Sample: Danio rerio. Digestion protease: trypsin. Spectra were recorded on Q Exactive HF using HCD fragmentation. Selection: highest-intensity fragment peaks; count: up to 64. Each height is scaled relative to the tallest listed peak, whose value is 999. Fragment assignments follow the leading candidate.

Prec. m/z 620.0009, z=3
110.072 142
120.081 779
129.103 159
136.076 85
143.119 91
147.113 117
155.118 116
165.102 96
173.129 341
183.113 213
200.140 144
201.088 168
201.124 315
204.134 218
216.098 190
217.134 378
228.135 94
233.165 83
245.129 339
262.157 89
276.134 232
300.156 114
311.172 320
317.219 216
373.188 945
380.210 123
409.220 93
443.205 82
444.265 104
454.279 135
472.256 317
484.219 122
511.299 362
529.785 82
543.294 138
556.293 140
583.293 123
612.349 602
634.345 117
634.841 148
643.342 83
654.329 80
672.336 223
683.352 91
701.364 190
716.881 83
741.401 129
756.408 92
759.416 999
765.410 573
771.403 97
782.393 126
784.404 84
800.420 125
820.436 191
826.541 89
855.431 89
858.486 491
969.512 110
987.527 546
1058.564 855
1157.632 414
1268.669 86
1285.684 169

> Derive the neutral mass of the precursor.
A neutral mass of 1856.981 Da follows from (m/z − 1.00728) × 3.

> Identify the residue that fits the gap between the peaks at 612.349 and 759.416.
They sit 147.067 apart, and that matches phenylalanine (F) (residue mass 147.068).

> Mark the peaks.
{"y1 +K": 147.113, "y2 +G": 204.134, "y3 +L": 317.219, "y4 +H": 454.279, "y5 +G": 511.299, "y6 +T": 612.349, "y7 +F": 759.416, "y7²⁺": 380.210, "y8 +V": 858.486, "y9 +E": 987.527, "y10 +A": 1058.564, "y10²⁺": 529.785, "y11 +V": 1157.632, "y12 +Q": 1285.684, "y13²⁺ +F": 716.881, "y14²⁺ +P": 765.410, "b2 +LS": 201.124, "b6": 701.364, "y1-H2O": 129.103, "y7-H2O": 741.401, "y9-H2O": 969.512, "y12-NH3": 1268.669, "y12-H2O²⁺": 634.345, "y12-NH3²⁺": 634.841, "y14-H2O²⁺": 756.408, "y15-H2O²⁺": 820.436, "b2-H2O": 183.113, "b3-H2O": 311.172, "b6-H2O": 683.352, "a2": 173.129, "internal QV-CO": 200.140, "internal AE": 201.088, "internal SQ": 216.098, "internal PF-CO": 217.134, "internal QV": 228.135, "internal PF": 245.129, "internal FQ": 276.134, "internal VAE": 300.156, "internal QPF": 373.188, "internal TGHL": 409.220, "internal FTGH": 443.205, "internal PFQV": 472.256, "internal PFQVA": 543.294, "internal PFQVAE": 672.336, "imm H": 110.072, "imm F": 120.081}

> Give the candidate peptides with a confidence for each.
LSQPFQVAEVFTGHLGK
Estimated probability: 99%
Lower-ranked matches: -